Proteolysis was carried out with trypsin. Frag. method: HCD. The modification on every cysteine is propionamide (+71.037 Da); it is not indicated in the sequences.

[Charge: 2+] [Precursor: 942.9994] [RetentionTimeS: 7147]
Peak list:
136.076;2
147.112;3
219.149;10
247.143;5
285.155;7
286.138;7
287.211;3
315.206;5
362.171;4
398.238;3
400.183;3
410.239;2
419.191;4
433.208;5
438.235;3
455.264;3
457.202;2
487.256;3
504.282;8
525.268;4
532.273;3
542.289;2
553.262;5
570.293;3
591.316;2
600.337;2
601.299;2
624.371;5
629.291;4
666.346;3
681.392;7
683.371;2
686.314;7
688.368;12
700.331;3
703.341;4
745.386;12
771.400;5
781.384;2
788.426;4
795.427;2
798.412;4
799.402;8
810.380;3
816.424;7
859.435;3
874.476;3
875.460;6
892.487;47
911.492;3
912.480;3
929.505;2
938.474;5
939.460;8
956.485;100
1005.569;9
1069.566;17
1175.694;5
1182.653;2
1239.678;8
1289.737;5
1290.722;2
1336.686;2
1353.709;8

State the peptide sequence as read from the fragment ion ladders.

Precursor record: m/z 942.9994 | charge 2+ | neutral mass 1883.984 Da.

Stepping through the y ions from the C-terminus, beginning from water plus a proton (19.018):
y1 147.112: +128.094 = K
y 591.316: +444.204 = a stretch of undetermined residues
y 688.368: +97.052 = P
y 745.386: +57.018 = G
y 859.435: +114.049 = N
y 956.485: +97.050 = P
y 1069.566: +113.081 = L/I
y 1182.653: +113.087 = L/I
y 1239.678: +57.025 = G
y 1353.709: +114.031 = N
From: last y ion; to: whole peptide (MH+); difference: 531.28 = a stretch of undetermined residues

b series, read from the N-terminus, starting from a proton (1.007):
b2 247.143: +246.136 = possibly F + V
b3 362.171: +115.028 = D
b4 419.191: +57.020 = G
b5 532.273: +113.082 = L/I
b7 703.341: +171.068 = possibly G + N
b8 816.424: +113.083 = L/I
b9 929.505: +113.081 = L/I

Putting the steps together: <gap 246.136>DGLNGLLPNGP<gap 444.204>K. This is not a full sequence. Leu and Ile weigh the same, so both are written L.

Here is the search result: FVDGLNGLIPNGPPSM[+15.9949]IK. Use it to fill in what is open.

FV weighs 246.137, for the gap of 246.136.
PSM[+15.9949]I weighs 444.204, for the gap of 444.204.
Calculated mass 1883.982 Da; observed 1883.984 Da.

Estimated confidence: very strong
Interpreted peaks:
147.112: y1
591.316: y5
688.368: y6
745.386: y7
859.435: y8
956.485: y9
1069.566: y10
1182.653: y11
1239.678: y12
1353.709: y13
247.143: b2
362.171: b3
419.191: b4
532.273: b5
703.341: b7
816.424: b8
929.505: b9
624.371: y6-CH4SO
681.392: y7-CH4SO
892.487: y9-CH4SO
938.474: y9-H2O
939.460: y9-NH3
1005.569: y10-CH4SO
1336.686: y13-NH3
629.291: b6-NH3
686.314: b7-NH3
798.412: b8-H2O
799.402: b8-NH3
911.492: b9-H2O
912.480: b9-NH3
219.149: a2
504.282: a5
788.426: a8
285.155: int(GLN)
286.138: int(DGL)
398.238: int(LNGL)
400.183: int(DGLN)